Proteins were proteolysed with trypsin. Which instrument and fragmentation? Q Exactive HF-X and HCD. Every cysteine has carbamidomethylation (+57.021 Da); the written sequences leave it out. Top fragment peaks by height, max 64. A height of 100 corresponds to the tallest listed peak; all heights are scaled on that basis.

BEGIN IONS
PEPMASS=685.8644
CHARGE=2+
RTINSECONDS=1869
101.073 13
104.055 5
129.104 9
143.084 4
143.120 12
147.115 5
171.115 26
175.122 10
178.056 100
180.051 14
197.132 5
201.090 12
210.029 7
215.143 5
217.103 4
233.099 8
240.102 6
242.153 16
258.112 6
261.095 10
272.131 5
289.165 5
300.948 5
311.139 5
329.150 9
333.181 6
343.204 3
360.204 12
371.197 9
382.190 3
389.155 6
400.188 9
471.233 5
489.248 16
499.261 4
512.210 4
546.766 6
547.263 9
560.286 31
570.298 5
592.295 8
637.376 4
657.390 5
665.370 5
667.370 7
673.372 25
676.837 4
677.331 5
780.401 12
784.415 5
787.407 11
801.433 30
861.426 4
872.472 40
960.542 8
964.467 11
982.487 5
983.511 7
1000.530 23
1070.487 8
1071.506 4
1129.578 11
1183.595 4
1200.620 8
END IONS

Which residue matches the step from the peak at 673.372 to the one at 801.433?
Observed 128.061, residue mass 128.059, matched to glutamine (Q).

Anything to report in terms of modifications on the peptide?
No, there is none to report.

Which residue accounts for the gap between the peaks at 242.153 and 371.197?
Observed 129.044, residue mass 129.043, matched to glutamate (E).

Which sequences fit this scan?
1) VAAEQAQLAEANR 99%

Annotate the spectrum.
Imm-Q (101.073), internal AA (143.084), a2 (143.120), b2 (171.115), y1 (175.122), internal AE (201.090), internal EQ-H2O (240.102), b3 (242.153), internal EQ (258.112), y2 (289.165), internal AEQ-H2O (311.139), internal AEQ (329.150), a4 (343.204), y3 (360.204), b4 (371.197), internal AAEQ (400.188), y4-H2O (471.233), y4 (489.248), b5 (499.261), y5 (560.286), b6 (570.298), y11-NH3^2 (592.295), y6 (673.372), y7 (801.433), y8 (872.472), y9-NH3 (983.511), y9 (1000.530), y10 (1129.578), y11-NH3 (1183.595), y11 (1200.620)

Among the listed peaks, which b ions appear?
b2, b3, b4, b5 and b6.

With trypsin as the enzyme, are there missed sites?
None were missed.